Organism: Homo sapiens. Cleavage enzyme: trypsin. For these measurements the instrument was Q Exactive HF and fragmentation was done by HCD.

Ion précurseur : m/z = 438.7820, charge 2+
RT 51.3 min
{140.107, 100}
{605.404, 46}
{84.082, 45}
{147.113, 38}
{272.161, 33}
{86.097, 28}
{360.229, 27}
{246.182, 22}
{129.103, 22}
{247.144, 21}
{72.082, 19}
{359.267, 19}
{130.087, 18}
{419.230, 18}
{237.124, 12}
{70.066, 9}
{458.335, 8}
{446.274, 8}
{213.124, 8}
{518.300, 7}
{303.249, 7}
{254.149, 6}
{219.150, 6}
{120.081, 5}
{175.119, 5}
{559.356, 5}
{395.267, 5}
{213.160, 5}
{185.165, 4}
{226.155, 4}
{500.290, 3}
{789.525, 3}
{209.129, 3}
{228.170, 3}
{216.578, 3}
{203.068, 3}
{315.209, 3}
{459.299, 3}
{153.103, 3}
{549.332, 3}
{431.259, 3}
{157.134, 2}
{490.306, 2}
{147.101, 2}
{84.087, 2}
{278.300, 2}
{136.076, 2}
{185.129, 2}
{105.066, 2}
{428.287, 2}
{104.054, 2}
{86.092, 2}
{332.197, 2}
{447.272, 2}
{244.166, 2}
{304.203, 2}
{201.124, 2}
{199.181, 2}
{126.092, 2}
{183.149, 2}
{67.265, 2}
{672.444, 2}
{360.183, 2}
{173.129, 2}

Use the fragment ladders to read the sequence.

With m/z 438.7820 and charge 2+, the precursor has a neutral mass of 875.549 Da.

For the y series, read from the C-terminus and start from water plus a proton (19.018):
y1 147.113: +128.095 = K
y2 246.182: +99.069 = V
y3 359.267: +113.085 = L/I
y4 458.335: +99.068 = V
y5 605.404: +147.069 = F
y 789.525: +184.121 = a gap, perhaps A + L/I
The gap from the last y ion to the whole peptide (MH+) is 87.03, which corresponds to S

b ladder from the N-terminus, baseline proton = 1.007:
b 272.161: +271.154 = a gap, not read here
b 419.230: +147.069 = F
b 518.300: +99.070 = V
The gap from the last b ion to the whole peptide (MH+, less water) is 340.25, which corresponds to a gap, not read here

Result: S(184.121 Da)FVLVK, incomplete where a mass is shown. Each L may be isoleucine.

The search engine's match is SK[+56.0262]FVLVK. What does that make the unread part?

184.121 = K[+56.0262] (calculated 184.121)
Whole peptide: calculated 875.548 Da, measured 875.549.

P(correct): 0.90
Peak annotations:
72.082,imm(V)
84.082,imm(K-NH3)
86.097,imm(L/I)
120.081,imm(F)
129.103,y1-H2O
130.087,y1-NH3
147.113,y1
185.165,internal-VL-CO
213.160,internal-VL
219.150,internal-FV-CO
228.170,y2-H2O
244.166,a2
246.182,y2
247.144,internal-FV
254.149,b2-H2O
272.161,b2
304.203,internal-K[+56.0262]F-CO
332.197,internal-K[+56.0262]F
359.267,y3
360.229,internal-FVL
395.267,y6^2
419.230,b3
458.335,y4
459.299,internal-FVLV
490.306,a4
500.290,b4-H2O
518.300,b4
605.404,y5
789.525,y6